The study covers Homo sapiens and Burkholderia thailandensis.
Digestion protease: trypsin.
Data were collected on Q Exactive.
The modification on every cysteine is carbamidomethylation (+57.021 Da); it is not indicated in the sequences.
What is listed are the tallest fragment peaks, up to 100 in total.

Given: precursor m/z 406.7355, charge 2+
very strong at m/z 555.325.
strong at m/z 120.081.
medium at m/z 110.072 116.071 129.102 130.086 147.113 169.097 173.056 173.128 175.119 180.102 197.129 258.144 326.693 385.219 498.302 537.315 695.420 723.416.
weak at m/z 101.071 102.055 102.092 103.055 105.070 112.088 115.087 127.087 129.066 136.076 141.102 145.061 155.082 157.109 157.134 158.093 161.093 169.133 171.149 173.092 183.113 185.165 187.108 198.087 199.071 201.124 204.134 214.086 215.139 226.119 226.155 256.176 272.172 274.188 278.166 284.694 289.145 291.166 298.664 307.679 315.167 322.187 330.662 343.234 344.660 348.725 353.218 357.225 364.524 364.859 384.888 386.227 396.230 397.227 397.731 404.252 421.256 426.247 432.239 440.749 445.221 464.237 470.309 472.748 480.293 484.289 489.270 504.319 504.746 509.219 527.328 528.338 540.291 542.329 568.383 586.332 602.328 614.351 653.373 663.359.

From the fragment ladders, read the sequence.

With a charge of 2+, the precursor at m/z 406.7355 amounts to 811.456 Da as a neutral molecule.

y ions: C-terminus first, starting mass water plus a proton (19.018):
y2 161.093: +142.075 = possibly A + A
y3 258.144: +97.051 = P
y4 315.167: +57.023 = G
Beyond the last y ion, up to the whole peptide (MH+): 497.30 = residues left unassigned

Starting from a proton (1.007), the b series reads from the N-terminus:
b2 256.176: +255.169 = a mass that would fit R + V
b3 385.219: +129.043 = E
b4 498.302: +113.083 = L/I
b5 555.325: +57.023 = G
b7 723.416: +168.091 = a mass that would fit A + P
Step from the last b ion to MH+ less water: 71.04 = A

Joining the ladders at b 723.416 and y 161.093: 71.04 = A

Result: [gap 255.169]ELGPAA, incomplete where a mass is shown. Mass does not tell L from I, so L stands for either.

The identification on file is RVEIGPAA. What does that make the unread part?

- RV: calculated 255.170, observed 255.169
The peptide's calculated mass is 811.455 Da.

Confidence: 99%
Peak assignments:
102.06	Imm-E
112.09	Imm-R-NH3
161.09	y2
226.12	internal GPA
256.18	b2
258.14	y3
278.17	b5^2
315.17	y4
326.69	b6^2
357.23	a3
385.22	b3
397.73	parent-H2O^2
470.31	a4
480.29	b4-H2O
498.30	b4
527.33	a5
537.32	b5-H2O
555.33	b5
695.42	a7
723.42	b7